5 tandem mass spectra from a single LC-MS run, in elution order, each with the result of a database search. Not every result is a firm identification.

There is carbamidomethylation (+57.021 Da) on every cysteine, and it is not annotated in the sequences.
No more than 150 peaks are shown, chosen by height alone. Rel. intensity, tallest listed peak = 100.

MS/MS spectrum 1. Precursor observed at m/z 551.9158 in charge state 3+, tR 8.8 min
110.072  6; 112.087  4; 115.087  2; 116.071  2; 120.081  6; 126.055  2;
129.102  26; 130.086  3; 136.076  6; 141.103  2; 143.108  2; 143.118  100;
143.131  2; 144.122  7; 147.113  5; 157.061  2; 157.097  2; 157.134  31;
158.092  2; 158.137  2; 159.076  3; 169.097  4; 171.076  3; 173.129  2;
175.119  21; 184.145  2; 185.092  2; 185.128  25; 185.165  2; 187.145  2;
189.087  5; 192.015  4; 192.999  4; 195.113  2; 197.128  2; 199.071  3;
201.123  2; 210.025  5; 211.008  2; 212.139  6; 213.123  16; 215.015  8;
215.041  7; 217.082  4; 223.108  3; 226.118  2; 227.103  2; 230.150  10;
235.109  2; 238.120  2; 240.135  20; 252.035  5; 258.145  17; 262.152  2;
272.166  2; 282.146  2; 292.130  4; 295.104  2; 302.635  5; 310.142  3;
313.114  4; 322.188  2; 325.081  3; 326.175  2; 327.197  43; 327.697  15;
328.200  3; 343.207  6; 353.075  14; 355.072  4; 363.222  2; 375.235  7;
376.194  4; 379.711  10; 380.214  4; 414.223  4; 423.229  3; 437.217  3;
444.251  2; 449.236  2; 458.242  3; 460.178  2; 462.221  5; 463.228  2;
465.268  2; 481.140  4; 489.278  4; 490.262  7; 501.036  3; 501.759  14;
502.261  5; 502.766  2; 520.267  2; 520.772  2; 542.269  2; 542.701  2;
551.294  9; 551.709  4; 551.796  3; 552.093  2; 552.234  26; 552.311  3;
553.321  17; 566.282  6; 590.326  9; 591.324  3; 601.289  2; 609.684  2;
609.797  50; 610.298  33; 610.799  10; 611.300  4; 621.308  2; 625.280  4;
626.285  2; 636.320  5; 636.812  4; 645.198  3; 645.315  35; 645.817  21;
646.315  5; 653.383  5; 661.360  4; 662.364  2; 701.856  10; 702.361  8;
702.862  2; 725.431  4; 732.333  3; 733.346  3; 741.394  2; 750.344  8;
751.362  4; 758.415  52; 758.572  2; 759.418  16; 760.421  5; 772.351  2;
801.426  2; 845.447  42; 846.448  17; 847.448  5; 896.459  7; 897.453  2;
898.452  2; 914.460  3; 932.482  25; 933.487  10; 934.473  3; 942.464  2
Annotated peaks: none
Proposed peptide: not identified
Observed mass: 1652.726 Da

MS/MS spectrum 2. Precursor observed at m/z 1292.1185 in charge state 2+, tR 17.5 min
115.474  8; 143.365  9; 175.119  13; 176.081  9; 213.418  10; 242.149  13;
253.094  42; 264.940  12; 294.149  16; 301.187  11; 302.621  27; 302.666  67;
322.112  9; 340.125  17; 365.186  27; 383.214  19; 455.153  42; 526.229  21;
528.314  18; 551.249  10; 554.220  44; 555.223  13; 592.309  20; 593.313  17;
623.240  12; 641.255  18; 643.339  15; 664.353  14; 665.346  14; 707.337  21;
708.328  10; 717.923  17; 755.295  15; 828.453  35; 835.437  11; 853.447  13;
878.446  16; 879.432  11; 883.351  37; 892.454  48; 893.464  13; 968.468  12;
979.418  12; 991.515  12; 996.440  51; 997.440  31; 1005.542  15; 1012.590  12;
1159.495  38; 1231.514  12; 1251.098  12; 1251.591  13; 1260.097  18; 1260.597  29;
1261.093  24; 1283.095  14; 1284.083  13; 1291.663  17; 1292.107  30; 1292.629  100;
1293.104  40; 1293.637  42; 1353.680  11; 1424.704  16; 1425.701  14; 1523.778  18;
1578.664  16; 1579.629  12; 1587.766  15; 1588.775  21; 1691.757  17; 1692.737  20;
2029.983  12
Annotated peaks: 294.149 y2 +M[Oxidation]K; 365.186 y3 +A; 592.309 y5 +VQ; 707.337 y6 +D; 835.437 y7 +K; 892.454 y8 +G; 1005.542 y9 +I; 1353.680 y12 +NYA; 1424.704 y13 +A; 1587.766 y14 +Y; 2029.983 y18; 253.094 b2 +DH; 340.125 b3 +S; 455.153 b4 +D; 554.220 b5 +V; 641.255 b6 +S; 755.295 b7 +N; 883.351 b8 +Q; 996.440 b9 +L; 1159.495 b10 +Y; 1578.664 b14; 1691.757 b15 +I; 301.187 y3-64; 528.314 y5-64; 643.339 y6-64; 828.453 y8-64; 1523.778 y14-64; 322.112 b3-18; 623.240 b6-18; 979.418 b9-17; 526.229 a5; 1283.095 prec-18^2; 1292.107 prec^2; 242.149 QL internal; 555.223 b5 13C; 893.464 y8 13C; 997.440 b9 13C; 1425.701 y13 13C; 1588.775 y14 13C
Proposed peptide: DHSDVSNQLYANYAIGKDVQAM[Oxidation]K, 99%
Formula: C110H171N31O39S
Monoisotopic mass: 2582.2071 Da
Intensity explained: 55%
Bonds covered: 17 of 22
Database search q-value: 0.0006
Observed mass: 2582.222 Da

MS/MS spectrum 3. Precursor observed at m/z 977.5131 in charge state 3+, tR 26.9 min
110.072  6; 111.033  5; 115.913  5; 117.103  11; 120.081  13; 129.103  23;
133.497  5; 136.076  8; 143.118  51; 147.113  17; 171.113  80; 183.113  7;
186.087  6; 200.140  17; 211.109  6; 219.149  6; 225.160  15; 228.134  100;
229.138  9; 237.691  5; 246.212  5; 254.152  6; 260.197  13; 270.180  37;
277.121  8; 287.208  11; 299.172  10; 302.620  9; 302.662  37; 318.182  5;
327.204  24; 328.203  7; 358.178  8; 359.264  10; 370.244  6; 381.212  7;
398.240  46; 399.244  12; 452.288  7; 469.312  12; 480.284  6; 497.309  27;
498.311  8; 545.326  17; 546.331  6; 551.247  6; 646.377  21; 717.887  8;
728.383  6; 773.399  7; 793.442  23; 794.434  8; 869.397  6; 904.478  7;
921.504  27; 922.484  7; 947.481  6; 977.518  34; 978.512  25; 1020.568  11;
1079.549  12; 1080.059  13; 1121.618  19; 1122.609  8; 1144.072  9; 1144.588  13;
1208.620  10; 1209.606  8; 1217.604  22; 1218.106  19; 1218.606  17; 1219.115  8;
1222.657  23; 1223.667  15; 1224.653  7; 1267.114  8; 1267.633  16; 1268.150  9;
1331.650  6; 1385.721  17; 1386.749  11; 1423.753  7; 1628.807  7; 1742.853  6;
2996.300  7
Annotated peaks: 147.113 y1 +K; 260.197 y2 +L; 359.264 y3 +V; 545.326 y5 +GE; 646.377 y6 +T; 793.442 y7 +F; 921.504 y8 +Q; 1020.568 y9 +V; 1121.618 y10 +T; 1222.657 y11 +T; 1385.721 y12 +Y; 1079.549 y20^2; 1144.072 y21^2 +E; 1217.604 y22^2 +F; 171.113 b2 +AV; 270.180 b3 +V; 398.240 b4 +Q; 497.309 b5 +V; 773.399 b15^2; 129.103 y1-18; 904.478 y8-17; 1208.620 y22-18^2; 381.212 b4-17; 480.284 b5-17; 143.118 a2; 370.244 a4; 469.312 a5; 200.140 VQ-28 internal; 228.134 VQ internal; 327.204 VVQ internal; 120.081 imm(F); 136.076 imm(Y); 229.138 VQ internal 13C; 399.244 b4 13C; 498.311 b5 13C; 546.331 y5 13C; 1080.059 y20^2 13C; 1218.106 y22^2 13C; 1218.606 y22^2 13C2; 1219.115 y22^2 13C3; 1223.667 y11 13C
Proposed peptide: AVVQVFEGTSGIDNKYTTVQFTGEVLK, 99%
Formula: C132H208N32O43
Monoisotopic mass: 2929.5073 Da
Intensity explained: 67%
Bonds covered: 17 of 26
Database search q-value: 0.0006
Observed mass: 2929.517 Da

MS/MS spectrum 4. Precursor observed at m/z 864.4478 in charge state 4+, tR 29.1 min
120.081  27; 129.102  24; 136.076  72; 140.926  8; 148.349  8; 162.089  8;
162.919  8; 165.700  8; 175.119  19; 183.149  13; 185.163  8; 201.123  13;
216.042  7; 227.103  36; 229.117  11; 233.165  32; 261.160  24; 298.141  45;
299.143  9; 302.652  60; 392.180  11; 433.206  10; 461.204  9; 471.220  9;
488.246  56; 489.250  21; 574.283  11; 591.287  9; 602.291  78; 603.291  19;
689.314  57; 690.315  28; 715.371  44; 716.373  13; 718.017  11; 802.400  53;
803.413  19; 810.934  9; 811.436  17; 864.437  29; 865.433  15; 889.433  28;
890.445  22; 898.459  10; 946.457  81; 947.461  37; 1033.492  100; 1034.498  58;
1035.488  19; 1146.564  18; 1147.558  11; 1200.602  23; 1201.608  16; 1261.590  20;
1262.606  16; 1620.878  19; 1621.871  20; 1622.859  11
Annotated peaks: 175.119 y1 +R; 488.246 y4 +PSE; 602.291 y5 +N; 715.371 y6 +I; 802.400 y7 +S; 889.433 y8 +S; 946.457 y9 +G; 1033.492 y10 +S; 1146.564 y11 +I; 1261.590 y12 +D; 261.160 b2 +IF; 1200.602 b12; 1620.878 b16; 810.934 b16^2; 471.220 y4-17; 233.165 a2; 864.437 prec^4; 201.123 IS internal; 227.103 PE internal; 229.117 ID internal; 298.141 PEA internal; 392.180 YLD internal; 461.204 PEAY internal; 574.283 PEAYL internal; 689.314 PEAYLD internal; 120.081 imm(F); 136.076 imm(Y); 299.143 PEA internal 13C; 489.250 y4 13C; 603.291 y5 13C; 690.315 PEAYLD internal 13C; 716.373 y6 13C; 811.436 b16^2 13C; 947.461 y9 13C; 1034.498 y10 13C; 1147.558 y11 13C; 1201.608 b12 13C; 1621.871 b16 13C
Proposed peptide: IFNGSGKPIDNGPPILPEAYLDISGSSINPSER, 90%
Formula: C153H240N40O51
Monoisotopic mass: 3453.7416 Da
Intensity explained: 80%
Bonds covered: 13 of 32
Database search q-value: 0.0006
Observed mass: 3453.762 Da

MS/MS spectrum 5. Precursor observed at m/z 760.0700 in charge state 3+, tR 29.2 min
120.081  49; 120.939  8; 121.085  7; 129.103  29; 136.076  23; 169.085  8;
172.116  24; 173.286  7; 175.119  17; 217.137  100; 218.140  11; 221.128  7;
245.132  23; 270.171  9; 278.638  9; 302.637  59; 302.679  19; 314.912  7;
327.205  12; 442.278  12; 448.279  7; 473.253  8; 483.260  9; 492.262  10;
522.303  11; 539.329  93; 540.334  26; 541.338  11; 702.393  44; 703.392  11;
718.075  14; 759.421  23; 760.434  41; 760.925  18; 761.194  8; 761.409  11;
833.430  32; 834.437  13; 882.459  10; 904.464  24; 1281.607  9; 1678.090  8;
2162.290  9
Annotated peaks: 175.119 y1 +R; 442.278 y4 +PLG; 539.329 y5 +P; 270.171 y5^2; 702.393 y6 +Y; 833.430 y7 +M; 904.464 y8 +A; 1281.607 y11 +ETF; 245.132 b2 +MI; 522.303 y5-17; 217.137 a2; 327.205 PTK internal; 120.081 imm(F); 136.076 imm(Y); 121.085 imm(F) 13C; 218.140 a2 13C; 540.334 y5 13C; 541.338 y5 13C2; 703.392 y6 13C; 834.437 y7 13C
Proposed peptide: MIPTKPMVVETFAMYPPLGR, 90%
Formula: C105H168N24O26S3
Monoisotopic mass: 2277.1724 Da
Intensity explained: 60%
Bonds covered: 8 of 19
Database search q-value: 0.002
Observed mass: 2277.188 Da

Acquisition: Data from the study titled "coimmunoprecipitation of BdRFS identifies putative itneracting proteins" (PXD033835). The sample derives from Brachypodium distachyon. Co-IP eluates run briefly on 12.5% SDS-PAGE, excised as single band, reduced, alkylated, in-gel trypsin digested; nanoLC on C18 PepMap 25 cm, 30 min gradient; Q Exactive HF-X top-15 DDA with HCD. The sample: material: leaf; health: healthy; extract: co-immunoprecipitation eluate, in-gel trypsin digest. Enzymatic digestion was performed using trypsin. The experiment used HCD for fragmentation.